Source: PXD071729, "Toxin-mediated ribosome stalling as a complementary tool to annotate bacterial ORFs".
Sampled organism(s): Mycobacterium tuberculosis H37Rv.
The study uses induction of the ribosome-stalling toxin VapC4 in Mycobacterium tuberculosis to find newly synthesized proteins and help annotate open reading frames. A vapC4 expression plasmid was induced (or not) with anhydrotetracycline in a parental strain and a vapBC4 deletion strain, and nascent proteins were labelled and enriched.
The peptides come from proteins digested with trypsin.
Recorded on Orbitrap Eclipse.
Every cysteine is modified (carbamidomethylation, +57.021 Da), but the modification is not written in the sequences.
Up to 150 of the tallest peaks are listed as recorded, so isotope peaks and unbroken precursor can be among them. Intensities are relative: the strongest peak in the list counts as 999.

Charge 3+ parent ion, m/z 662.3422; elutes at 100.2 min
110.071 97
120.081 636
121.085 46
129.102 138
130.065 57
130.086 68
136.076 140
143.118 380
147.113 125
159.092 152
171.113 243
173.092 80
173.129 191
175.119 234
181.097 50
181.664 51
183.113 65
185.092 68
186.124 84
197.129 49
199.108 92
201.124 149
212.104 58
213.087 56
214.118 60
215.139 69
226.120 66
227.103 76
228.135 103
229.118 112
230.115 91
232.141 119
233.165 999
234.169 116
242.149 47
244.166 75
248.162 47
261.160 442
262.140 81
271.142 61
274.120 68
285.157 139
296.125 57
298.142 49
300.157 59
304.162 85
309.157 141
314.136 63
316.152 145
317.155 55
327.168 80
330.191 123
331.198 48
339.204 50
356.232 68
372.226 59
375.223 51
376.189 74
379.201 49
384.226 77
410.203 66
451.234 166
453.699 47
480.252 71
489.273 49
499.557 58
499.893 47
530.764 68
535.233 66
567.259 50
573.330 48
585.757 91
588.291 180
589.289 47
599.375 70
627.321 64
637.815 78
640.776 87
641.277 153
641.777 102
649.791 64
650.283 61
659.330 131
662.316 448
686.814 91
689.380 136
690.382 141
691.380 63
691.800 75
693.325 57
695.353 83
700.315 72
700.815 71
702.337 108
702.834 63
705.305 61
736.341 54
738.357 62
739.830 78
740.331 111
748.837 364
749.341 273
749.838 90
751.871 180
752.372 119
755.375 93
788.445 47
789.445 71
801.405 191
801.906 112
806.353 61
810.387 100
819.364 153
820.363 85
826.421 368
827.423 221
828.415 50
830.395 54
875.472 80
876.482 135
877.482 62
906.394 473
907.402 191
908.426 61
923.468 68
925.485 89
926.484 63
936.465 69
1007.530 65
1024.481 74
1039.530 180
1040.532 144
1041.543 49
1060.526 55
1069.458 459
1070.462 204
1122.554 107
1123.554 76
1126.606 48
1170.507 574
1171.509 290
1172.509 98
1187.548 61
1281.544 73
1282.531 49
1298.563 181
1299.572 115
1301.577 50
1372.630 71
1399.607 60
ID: LGNVVVEVDHLDKGYDGR
Confidence: firm, 99%
Competing matches: n/a
PTMs: none
Elemental formula: C86H137N25O29
Precursor error: +1.7 ppm
Matched intensity: 17%
From protein: Energy-dependent translational throttle protein EttA (ettA, P9WQK3)
Taxon: Mycobacterium tuberculosis
Order not fixed by the main ion series: V8-D9, G14-D16
Fragment assignments: 175.119 y1 | 232.141 y2 | 567.259 y5 | 695.353 y6 | 810.387 y7 | 923.468 y8 | 1060.526 y9 | 530.764 y9++ | 637.815 y11++ | 702.337 y12++ | 751.871 y13++ | 801.405 y14++ | 936.465 y17++ | 171.113 b2 | 285.157 b3 | 384.226 b4 | 925.485 b9 | 693.325 y12-H2O++ | 143.118 a2 | 356.232 a4 | 110.071 imm. H | 136.076 imm. Y | 702.834 y12++ isotope | 752.372 y13++ isotope | 801.906 y14++ isotope | 926.484 b9 isotope
Likely interfering peptide: LFLDPTQTYSCAHFER (3+), giving 261.160 b2 | 304.162 y2 | 451.234 y3 | 489.273 b4 | 588.291 y4 | 659.330 y5 | 819.364 y6 | 906.394 y7 | 1069.458 y8 | 1170.507 y9 | 1298.563 y10 | 1399.607 y11